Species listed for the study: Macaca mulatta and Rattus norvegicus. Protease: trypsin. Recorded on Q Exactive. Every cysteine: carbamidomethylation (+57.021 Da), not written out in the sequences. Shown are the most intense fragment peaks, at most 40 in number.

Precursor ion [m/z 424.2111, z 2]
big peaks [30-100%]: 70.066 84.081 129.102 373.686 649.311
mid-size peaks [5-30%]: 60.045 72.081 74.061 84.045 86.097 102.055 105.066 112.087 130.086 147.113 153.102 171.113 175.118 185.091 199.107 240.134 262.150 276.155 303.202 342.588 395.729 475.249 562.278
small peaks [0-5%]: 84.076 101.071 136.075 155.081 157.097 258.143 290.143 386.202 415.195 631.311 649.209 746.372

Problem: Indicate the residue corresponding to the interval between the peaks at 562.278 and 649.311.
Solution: Gap 87.033: serine (S), residue mass 87.032.

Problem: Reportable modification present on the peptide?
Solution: No, there is none to report.

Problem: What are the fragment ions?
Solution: 147.113: y1 +K, 276.155: y2 +E, 475.249: y4 +AQ, 562.278: y5 +S, 649.311: y6 +S, 746.372: y7 +P, 373.686: y7 2+, 199.107: b2 +TP, 129.102: y1-H2O, 130.086: y1-NH3, 386.202: y3-H2O, 74.061: a1, 171.113: a2, 258.143: a3, 157.097: int. PS-CO, 185.091: int. PS, 60.045: immonium S, 70.066: immonium P, 84.045: immonium E-H2O, 84.081: immonium K-NH3, 101.071: immonium Q, 102.055: immonium E

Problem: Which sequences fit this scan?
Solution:
  TPSSAQEK - 0.99

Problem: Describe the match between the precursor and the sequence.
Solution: The computed m/z is 424.2114; the error is therefore -0.8 ppm.